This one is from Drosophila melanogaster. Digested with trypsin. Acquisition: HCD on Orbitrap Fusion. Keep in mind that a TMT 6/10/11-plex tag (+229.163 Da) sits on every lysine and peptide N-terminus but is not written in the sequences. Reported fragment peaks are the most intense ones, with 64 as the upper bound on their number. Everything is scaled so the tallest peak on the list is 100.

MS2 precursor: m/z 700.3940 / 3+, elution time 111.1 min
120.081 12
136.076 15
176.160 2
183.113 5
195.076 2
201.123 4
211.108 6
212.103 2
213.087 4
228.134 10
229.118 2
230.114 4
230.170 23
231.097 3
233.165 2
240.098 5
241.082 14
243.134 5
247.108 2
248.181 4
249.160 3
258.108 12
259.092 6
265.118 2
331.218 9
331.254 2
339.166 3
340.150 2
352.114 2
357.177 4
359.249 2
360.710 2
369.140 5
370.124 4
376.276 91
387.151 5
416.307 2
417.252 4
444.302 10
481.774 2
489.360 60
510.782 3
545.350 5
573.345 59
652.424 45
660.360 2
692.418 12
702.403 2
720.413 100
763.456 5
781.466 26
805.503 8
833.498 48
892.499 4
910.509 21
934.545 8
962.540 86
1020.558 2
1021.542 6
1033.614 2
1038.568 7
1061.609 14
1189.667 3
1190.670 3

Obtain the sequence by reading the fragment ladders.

For the precursor at m/z 700.3940 in charge state 3+, the neutral mass is 2098.160 Da.

Reading from the C-terminal end, the y series starts at water plus a proton (19.018):
y1 376.276: +357.258 = K(+229.16)
y2 489.360: +113.084 = L/I
y3 652.424: +163.064 = Y
y4 781.466: +129.042 = E
y5 910.509: +129.043 = E
y6 1038.568: +128.059 = Q
Gap between the last y ion and the whole peptide (MH+): 1060.60 = a gap (residues unknown)

b series, read from the N-terminus, beginning at a proton (1.007):
b1 331.218: +330.211 = T with the terminal +229.16
b2 444.302: +113.084 = L/I
b3 573.345: +129.043 = E
b4 720.413: +147.068 = F
b5 833.498: +113.085 = L/I
b6 962.540: +129.042 = E
b7 1061.609: +99.069 = V
b8 1189.667: +128.058 = Q

With a calculated mass of 2098.160 Da, TLEFIEVQEEYIK is the matched peptide. Telling L from I takes more than these masses.

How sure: 99%
Annotated peaks:
120.08	immonium F
136.08	immonium Y
201.12	int EV-CO
211.11	int EV-H2O
228.13	int VQ
229.12	int EV
230.11	int QE-CO
230.17	tag ion
231.10	int EE-CO
240.10	int QE-H2O
241.08	int EE-H2O
243.13	int LE
258.11	int QE
259.09	int EE
331.22	b1+
339.17	int EVQ-H2O
357.18	int EVQ
359.25	y1-NH3+
369.14	int QEE-H2O
376.28	y1+
387.15	int QEE
416.31	a2+
444.30	b2+
489.36	y2+
510.78	y6-H2O++
545.35	a3+
573.35	b3+
652.42	y3+
692.42	a4+
702.40	b4-H2O+
720.41	b4+
763.46	y4-H2O+
781.47	y4+
805.50	a5+
833.50	b5+
892.50	y5-H2O+
910.51	y5+
934.55	a6+
962.54	b6+
1020.56	y6-H2O+
1021.54	y6-NH3+
1033.61	a7+
1038.57	y6+
1061.61	b7+
1189.67	b8+
1190.67	b8+ isotope